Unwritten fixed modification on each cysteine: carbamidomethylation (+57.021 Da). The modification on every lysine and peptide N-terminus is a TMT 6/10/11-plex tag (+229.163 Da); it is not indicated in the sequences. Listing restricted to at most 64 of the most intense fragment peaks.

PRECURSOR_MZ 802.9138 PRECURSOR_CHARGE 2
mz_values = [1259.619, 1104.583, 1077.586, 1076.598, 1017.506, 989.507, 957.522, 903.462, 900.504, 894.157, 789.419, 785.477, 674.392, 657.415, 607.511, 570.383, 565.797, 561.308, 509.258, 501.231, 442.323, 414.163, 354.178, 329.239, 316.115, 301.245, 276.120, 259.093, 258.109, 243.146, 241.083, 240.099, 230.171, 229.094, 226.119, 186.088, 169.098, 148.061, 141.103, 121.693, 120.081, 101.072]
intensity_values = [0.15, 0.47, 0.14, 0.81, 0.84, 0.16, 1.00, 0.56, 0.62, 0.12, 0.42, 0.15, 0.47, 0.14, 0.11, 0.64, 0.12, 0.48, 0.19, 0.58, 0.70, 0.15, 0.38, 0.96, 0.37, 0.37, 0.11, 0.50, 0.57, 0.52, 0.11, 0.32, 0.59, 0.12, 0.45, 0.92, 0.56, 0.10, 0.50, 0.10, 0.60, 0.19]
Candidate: VIQSQDGFPAGQE (confidence 0.99)
Precursor mass error: +5.3 ppm; Intensity explained: 71%; Bonds covered: 10 of 12; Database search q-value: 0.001; Precursor neutral mass: 1603.813 Da; Cleavage: one end was not made by the enzyme
Labelled peaks: 148.061 is y1+; 276.120 is y2+; 501.231 is y5+; 329.239 is b1+; 442.323 is b2+; 570.383 is b3+; 657.415 is b4+; 785.477 is b5+; 900.504 is b6+; 957.522 is b7+; 1104.583 is b8+; 258.109 is y2-H2O+; 259.093 is y2-NH3+; 316.115 is y3-NH3+; 301.245 is a1+; 1076.598 is a8+; 141.103 is int(PA-CO); 169.098 is int(PA); 186.088 is int(GQ); 226.119 is int(PAG); 354.178 is int(PAGQ); 101.072 is imm(Q); 120.081 is imm(F); 230.171 is tag ion

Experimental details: enzyme=trypsin. Spectra were acquired on Q Exactive HF.